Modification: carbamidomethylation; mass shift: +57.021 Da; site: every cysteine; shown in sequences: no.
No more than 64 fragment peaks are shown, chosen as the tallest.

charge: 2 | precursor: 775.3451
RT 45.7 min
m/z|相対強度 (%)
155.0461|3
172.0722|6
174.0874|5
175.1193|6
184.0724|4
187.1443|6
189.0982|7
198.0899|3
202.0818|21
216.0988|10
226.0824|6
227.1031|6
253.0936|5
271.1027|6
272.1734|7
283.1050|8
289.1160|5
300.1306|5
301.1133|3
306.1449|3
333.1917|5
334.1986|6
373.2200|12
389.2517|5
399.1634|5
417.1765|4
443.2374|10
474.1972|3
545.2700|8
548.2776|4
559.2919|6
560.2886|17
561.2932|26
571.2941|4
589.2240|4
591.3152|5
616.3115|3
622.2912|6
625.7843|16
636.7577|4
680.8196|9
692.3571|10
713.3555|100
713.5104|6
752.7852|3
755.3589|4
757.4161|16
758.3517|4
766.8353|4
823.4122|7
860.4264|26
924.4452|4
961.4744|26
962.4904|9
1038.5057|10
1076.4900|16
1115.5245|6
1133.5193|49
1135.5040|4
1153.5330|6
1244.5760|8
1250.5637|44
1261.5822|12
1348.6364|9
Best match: NSSQGDTFPAGDTPR
Probability correct: 99%
Theoretical neutral mass: 1548.6805 Da | Matched intensity: 56% | Bond coverage: 12 of 14 | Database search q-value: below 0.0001 | Measured neutral mass: 1548.676 Da | Order not shown by the fragments: N1-S2, G11-D12
Explained peaks:
ion	m/z
a(2)	174.09
y(1)	175.12
b(2)-H2O	184.07
internal-SQ-H2O	198.09
b(2)	202.08
internal-SQ	216.10
b(3)-H2O	271.10
y(2)	272.17
b(3)	289.12
internal-QGD	301.11
y(3)	373.22
b(4)-H2O	399.16
b(4)	417.18
b(5)	474.20
y(5)	545.27
b(6)	589.22
y(6)	616.31
y(12)-H2O++	622.29
y(7)	713.36
p-NH3++	766.84
y(8)	860.43
y(9)	961.47
y(10)	1076.49
y(11)-H2O	1115.52
y(11)	1133.52
y(12)-NH3	1244.58
y(12)	1261.58
y(13)	1348.64

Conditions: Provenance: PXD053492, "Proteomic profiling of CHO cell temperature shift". Sample species: Cricetulus griseus. Conditions of this sample: strain: CHO-K1 (monoclonal antibody producing); material: cells; medium: SFM-II; treatment: 37 °C (no shift). Digestion protease: trypsin. The peptide ions were fragmented by HCD; the mass spectrometer was Orbitrap Eclipse.